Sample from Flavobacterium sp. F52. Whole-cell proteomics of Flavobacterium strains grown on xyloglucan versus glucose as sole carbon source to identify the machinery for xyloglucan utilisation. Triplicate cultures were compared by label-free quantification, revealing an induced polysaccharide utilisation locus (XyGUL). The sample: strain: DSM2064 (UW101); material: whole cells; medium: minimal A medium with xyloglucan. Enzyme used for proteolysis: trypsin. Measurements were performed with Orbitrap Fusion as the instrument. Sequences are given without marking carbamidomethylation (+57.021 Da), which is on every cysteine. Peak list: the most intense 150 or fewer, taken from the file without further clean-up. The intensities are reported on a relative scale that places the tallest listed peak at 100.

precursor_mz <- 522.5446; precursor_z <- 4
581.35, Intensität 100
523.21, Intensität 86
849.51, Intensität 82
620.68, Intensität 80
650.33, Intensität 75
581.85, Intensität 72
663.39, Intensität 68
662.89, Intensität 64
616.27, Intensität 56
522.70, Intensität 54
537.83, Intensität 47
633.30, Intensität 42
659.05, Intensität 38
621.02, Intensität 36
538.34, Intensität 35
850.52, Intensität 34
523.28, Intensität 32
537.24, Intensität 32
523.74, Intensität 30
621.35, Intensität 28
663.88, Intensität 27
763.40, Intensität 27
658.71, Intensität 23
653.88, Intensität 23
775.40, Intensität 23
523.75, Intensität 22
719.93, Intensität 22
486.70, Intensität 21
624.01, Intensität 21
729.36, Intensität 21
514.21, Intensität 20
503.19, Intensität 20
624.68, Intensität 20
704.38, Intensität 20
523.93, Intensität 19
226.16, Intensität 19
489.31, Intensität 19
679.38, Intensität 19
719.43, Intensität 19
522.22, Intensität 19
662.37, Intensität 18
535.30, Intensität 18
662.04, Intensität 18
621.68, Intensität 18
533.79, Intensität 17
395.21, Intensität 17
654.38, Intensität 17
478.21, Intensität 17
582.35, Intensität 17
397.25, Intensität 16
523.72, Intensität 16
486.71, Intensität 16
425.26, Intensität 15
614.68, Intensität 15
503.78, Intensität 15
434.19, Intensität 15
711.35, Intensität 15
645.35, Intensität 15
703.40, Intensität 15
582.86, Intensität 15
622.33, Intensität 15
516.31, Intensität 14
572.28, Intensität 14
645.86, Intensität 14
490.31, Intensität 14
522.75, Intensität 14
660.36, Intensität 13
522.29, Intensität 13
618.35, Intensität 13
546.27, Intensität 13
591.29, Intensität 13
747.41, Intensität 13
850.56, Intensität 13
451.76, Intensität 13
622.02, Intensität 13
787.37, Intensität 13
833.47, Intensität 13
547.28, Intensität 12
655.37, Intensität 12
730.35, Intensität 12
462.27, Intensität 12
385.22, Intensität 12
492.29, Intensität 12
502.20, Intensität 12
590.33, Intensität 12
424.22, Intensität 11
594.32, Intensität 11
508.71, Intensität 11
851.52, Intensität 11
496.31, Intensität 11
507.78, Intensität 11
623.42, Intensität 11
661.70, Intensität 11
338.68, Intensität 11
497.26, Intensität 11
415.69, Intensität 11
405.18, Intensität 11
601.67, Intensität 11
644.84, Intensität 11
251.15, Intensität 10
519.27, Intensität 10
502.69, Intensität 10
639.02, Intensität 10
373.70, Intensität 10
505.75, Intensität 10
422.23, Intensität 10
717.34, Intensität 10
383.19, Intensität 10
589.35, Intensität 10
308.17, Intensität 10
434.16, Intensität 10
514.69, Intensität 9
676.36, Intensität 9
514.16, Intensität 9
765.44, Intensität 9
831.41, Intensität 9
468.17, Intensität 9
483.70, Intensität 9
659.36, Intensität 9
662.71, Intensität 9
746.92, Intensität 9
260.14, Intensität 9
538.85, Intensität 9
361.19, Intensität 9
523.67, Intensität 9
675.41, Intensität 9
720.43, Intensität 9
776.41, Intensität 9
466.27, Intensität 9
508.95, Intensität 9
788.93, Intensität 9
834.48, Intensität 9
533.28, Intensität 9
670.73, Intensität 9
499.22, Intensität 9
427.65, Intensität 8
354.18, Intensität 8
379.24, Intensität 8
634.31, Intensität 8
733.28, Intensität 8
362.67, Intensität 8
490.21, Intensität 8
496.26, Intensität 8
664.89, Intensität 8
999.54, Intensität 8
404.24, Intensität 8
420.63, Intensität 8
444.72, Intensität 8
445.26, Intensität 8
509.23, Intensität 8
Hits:
1. NLGHDILYSPKPEILHLK (confident, 99%)
Modified residues: none; Calculated mass: 2086.1575 Da; Error: -3.9 ppm; Share of listed intensity explained: 40%; Cleavages seen: 12 of 17; Neutral mass: 2086.149 Da
Assignments: 397.25 y3, 623.42 y5, 849.51 y7, 425.26 y7²⁺, 489.31 y8²⁺, 537.83 y9²⁺, 581.35 y10²⁺, 662.89 y11²⁺, 719.43 y12²⁺, 833.47 y14²⁺, 601.67 y15³⁺, 620.68 y16³⁺, 537.24 b5, 650.33 b6, 763.40 b7, 653.88 y11-H2O²⁺, 405.18 b4-NH3, 633.30 b6-NH3, 659.36 b12-H2O²⁺, 622.33 a6, 703.40 int PEILHL, 538.34 y9²⁺ 13C, 581.85 y10²⁺ 13C, 582.35 y10²⁺ 13C2, 582.86 y10²⁺ 13C3, 621.02 y16³⁺ 13C, 621.35 y16³⁺ 13C2, 634.31 b6-NH3 13C, 654.38 y11-H2O²⁺ 13C, 663.39 y11²⁺ 13C, 663.88 y11²⁺ 13C2, 719.93 y12²⁺ 13C, 720.43 y12²⁺ 13C2, 850.52 y7 13C, 851.52 y7 13C2